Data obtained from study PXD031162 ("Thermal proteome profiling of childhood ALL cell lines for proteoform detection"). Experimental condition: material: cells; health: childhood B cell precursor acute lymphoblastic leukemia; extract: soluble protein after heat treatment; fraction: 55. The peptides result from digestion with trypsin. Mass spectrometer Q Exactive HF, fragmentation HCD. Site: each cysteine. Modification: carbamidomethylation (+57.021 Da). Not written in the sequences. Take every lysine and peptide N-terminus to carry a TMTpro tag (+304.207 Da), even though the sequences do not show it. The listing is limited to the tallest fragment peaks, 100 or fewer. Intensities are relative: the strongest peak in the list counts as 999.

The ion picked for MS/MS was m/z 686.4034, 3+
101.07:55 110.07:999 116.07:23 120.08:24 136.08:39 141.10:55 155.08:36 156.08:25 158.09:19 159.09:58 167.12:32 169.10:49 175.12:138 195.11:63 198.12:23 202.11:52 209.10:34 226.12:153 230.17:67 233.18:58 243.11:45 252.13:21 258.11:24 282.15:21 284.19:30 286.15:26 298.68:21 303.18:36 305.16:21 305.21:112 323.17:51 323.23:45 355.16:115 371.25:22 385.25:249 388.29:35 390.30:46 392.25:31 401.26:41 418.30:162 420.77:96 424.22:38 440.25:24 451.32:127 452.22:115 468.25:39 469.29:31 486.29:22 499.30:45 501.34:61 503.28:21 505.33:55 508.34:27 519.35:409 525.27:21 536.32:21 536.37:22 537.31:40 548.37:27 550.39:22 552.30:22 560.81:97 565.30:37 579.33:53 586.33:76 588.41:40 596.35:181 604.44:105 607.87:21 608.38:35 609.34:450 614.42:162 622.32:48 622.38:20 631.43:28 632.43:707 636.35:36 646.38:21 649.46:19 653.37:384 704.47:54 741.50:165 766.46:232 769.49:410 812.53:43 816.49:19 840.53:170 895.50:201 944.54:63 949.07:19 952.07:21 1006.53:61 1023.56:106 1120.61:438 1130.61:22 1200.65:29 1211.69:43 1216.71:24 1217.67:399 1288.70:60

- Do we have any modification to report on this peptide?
  No, none.

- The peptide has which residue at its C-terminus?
  Arginine [R].

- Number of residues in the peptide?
  It contains 16 residues.

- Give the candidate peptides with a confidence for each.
  LTIHAPPQELGPPVQR
Confidence in the match: 99%

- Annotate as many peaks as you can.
  immonium Q at 101.07, immonium H at 110.07, int AP-CO at 141.10, int GP at 155.08, y1-NH3 at 158.09, int PP-CO at 167.12, int AP at 169.10, y1 at 175.12, int PP at 195.11, int PQ-CO at 198.12, int HA at 209.10, int PQ at 226.12, int GPP at 252.13, int QE at 258.11, y2-NH3 at 286.15, y5++ at 298.68, y2 at 303.18, whole tag at 305.21, int PPQ at 323.17, int PQE at 355.16, b4++ at 385.25, a1 at 390.30, b1 at 418.30, b5++ at 420.77, int PPQE at 452.22, int PQEL at 468.25, b6++ at 469.29, y4 at 499.30, b2-H2O at 501.34, y9-H2O++ at 503.28, b2 at 519.35, int PQELG at 525.27, y10-NH3++ at 552.30, y10++ at 560.81, int PPQEL at 565.30, y5-NH3 at 579.33, y5 at 596.35, a3 at 604.44, y11++ at 609.34, b3-H2O at 614.42, int PPQELG at 622.32, b3 at 632.43, y6-NH3 at 636.35, b9++ at 646.38, y6 at 653.37, a4 at 741.50, y7 at 766.46, b4 at 769.49, a5 at 812.53, b5 at 840.53, y8 at 895.50, y9-NH3 at 1006.53, y9 at 1023.56, y10 at 1120.61, y11-NH3 at 1200.65, y11 at 1217.67, y12 at 1288.70

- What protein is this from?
  Nucleoprotein TPR (TPR, P12270), residues 2085 to 2100.